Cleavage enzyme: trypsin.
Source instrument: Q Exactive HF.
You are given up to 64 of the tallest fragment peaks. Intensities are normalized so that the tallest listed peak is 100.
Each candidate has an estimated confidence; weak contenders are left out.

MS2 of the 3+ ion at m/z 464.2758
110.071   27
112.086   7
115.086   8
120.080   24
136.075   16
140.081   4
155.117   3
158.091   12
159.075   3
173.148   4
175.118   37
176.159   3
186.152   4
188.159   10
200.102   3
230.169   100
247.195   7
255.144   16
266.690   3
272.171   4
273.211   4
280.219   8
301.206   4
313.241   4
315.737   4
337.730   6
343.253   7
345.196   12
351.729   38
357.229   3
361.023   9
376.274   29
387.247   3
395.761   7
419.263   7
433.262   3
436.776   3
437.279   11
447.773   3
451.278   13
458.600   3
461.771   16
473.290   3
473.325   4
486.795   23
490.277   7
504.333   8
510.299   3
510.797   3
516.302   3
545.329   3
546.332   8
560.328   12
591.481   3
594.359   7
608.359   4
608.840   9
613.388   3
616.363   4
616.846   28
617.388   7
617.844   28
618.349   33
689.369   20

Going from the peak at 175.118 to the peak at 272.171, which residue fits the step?
With a residue mass of 97.053, proline (P) matches the gap of 97.053.

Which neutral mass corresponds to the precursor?
M = (m/z − 1.00728) × 3 = 1389.806 Da.

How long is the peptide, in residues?
Residues: 8.

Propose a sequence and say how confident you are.
(tmt)-K(tmt)DAQAFPR, very strong

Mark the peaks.
* 230.169 = cleaved tag
* 351.729 = b(2)^2
* 175.118 = y(1)
* 120.080 = imm F
* 486.795 = b(5)^2
* 689.369 = y(6)
* 255.144 = y(2)-17
* 451.278 = b(4)^2
* 158.091 = y(1)-17
* 560.328 = b(6)^2
* 112.086 = imm R-17
* 490.277 = y(4)
* 272.171 = y(2)
* 387.247 = b(3)^2
* 458.600 = parent-17^3

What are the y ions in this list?
y1, y2, y4 and y6.

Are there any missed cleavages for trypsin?
The chain stayed uncut after K1, which makes 1.

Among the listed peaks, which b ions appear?
b2, b3, b4, b5 and b6.